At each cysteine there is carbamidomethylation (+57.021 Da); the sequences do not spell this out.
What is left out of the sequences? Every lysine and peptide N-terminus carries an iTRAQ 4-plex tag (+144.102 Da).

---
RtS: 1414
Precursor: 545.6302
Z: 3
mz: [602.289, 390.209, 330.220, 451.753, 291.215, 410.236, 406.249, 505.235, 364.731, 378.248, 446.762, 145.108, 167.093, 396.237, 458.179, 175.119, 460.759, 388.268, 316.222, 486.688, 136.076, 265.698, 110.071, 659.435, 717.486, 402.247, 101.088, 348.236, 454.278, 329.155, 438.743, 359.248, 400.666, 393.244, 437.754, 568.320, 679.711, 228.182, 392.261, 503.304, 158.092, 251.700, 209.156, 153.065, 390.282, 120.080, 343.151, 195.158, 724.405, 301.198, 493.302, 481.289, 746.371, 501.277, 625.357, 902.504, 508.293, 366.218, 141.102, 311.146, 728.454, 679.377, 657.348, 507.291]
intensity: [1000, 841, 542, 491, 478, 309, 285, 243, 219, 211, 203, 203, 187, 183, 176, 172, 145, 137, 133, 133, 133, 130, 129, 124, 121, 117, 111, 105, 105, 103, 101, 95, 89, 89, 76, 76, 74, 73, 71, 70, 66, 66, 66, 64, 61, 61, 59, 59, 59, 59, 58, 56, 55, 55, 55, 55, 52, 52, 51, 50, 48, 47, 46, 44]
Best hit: KLECTLPDGTGR
ID confidence: very high, 99%
Mods: only the fixed ones | Chemical formula: C63[13C]6H119N19[15N]2O22S | Theoretical neutral mass: 1633.8701 Da | Share of listed intensity explained: 46% | Protein match: Nidogen-2 (NID2, Q14112) | Location: 1297-1308 | Organism: Homo sapiens | Observed mass: 1633.869 Da | Residues the ladder does not order: G9-G11
Peak assignments:
  175.119 y1 +R
  390.209 y4 +GTG
  505.235 y5 +D
  602.289 y6 +P
  209.156 b1(2+) +K
  265.698 b2(2+) +L
  659.435 b3 +E
  330.220 b3(2+)
  410.236 b4(2+) +C
  460.759 b5(2+) +T
  158.092 y1-NH3
  902.504 b5-H2O
  451.753 b5-H2O(2+)
  508.293 b6-H2O(2+)
  145.108 intact tag

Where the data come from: Sample species: Homo sapiens. Recorded for this sample: material: brain vessel tissue; groups in itraq mix: control and three intracranial aneurysm subgroups (pooled). Protease: trypsin. Setup: LTQ Orbitrap, HCD.